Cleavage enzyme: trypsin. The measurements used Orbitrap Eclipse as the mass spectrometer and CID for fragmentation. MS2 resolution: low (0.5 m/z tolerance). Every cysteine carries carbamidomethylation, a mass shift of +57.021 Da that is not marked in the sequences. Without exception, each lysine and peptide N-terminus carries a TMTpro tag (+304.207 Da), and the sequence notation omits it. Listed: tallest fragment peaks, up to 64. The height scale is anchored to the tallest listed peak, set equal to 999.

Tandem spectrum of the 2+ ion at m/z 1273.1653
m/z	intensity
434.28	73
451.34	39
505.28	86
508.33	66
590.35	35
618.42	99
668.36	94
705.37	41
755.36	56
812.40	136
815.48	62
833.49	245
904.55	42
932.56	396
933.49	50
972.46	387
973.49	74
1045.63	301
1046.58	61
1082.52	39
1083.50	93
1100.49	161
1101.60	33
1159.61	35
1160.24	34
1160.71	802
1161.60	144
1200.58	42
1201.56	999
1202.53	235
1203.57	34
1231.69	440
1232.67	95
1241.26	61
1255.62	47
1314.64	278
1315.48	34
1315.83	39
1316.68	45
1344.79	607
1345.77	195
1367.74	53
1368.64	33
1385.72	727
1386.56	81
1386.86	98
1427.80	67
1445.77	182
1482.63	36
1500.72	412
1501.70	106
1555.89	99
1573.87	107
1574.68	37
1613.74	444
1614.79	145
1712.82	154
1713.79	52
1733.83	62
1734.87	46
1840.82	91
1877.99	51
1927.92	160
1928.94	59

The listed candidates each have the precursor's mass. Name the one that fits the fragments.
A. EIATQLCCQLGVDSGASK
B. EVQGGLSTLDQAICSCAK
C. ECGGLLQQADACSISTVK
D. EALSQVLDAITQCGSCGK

D, sequence EALSQVLDAITQCGSCGK.

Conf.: high
Peak identities: y1 = 451.34 | b2 = 505.28 | y2 = 508.33 | a3 = 590.35 | b3 = 618.42 | y3 = 668.36 | b4 = 705.37 | y4 = 755.36 | y5 = 812.40 | b5-H2O = 815.48 | b5 = 833.49 | a6 = 904.55 | b6 = 932.56 | b6 isotope = 933.49 | y6 = 972.46 | y6 isotope = 973.49 | b7 = 1045.63 | b7 isotope = 1046.58 | y7-H2O = 1082.52 | y7-NH3 = 1083.50 | y7 = 1100.49 | y7 isotope = 1101.60 | b8 = 1160.71 | b8 isotope = 1161.60 | y8 = 1201.56 | y8 isotope = 1202.53 | b9 = 1231.69 | b9 isotope = 1232.67 | y9 = 1314.64 | y9 isotope = 1315.48 | a10 = 1316.68 | b10 = 1344.79 | b10 isotope = 1345.77 | y10-H2O = 1367.74 | y10 = 1385.72 | y10 isotope = 1386.56 | b11-H2O = 1427.80 | b11 = 1445.77 | y11-H2O = 1482.63 | y11 = 1500.72 | y11 isotope = 1501.70 | b12-H2O = 1555.89 | b12 = 1573.87 | b12 isotope = 1574.68 | y12 = 1613.74 | y12 isotope = 1614.79 | y13 = 1712.82 | y13 isotope = 1713.79 | b13 = 1733.83 | b13 isotope = 1734.87 | y14 = 1840.82 | b15 = 1877.99 | y15 = 1927.92 | y15 isotope = 1928.94